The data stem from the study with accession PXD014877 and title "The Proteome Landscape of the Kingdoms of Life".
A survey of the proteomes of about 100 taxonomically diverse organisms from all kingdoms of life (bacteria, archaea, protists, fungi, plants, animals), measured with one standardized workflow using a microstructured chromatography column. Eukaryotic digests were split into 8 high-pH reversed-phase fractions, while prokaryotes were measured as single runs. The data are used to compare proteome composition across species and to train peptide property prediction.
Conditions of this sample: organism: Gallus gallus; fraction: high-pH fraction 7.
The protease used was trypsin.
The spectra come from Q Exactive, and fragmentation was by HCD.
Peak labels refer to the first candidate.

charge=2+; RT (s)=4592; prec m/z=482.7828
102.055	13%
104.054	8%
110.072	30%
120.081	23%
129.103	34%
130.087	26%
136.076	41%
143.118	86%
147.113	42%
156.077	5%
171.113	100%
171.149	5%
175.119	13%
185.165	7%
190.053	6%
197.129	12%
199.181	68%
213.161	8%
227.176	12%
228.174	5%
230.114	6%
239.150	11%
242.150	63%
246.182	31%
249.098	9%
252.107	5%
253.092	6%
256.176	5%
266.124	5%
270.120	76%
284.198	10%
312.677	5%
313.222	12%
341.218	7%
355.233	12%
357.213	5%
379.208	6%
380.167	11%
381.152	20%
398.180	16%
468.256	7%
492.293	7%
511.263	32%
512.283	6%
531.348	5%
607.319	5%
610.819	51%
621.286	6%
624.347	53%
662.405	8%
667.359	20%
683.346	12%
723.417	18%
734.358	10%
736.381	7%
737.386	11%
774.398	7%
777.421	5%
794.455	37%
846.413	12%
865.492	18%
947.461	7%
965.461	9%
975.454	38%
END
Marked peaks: {"270.12": "y2 +HN", "398.18": "y3 +Q", "511.26": "y4 +L", "624.35": "y5 +L", "312.68": "y5^2+", "723.42": "y6 +V", "794.46": "y7 +A", "865.49": "y8 +A", "171.11": "b2 +VA", "242.15": "b3 +A", "341.22": "b4 +V", "252.11": "y2-H2O", "253.09": "y2-NH3", "380.17": "y3-H2O", "381.15": "y3-NH3", "607.32": "y5-NH3", "777.42": "y7-NH3", "143.12": "a2", "313.22": "a4", "185.17": "VL-CO internal", "199.18": "LL-CO internal", "213.16": "VL internal", "227.18": "LL internal", "266.12": "QH internal", "284.20": "AVL internal", "355.23": "LLQ internal", "379.21": "LQH internal", "492.29": "LLQH internal", "110.07": "imm. H"}
Matches:
- VAAVLLQHN | 99%
PTMs: none; Calculated monoisotopic mass: 963.5502 Da; Mass error: +0.9 ppm; Matched intensity: 59%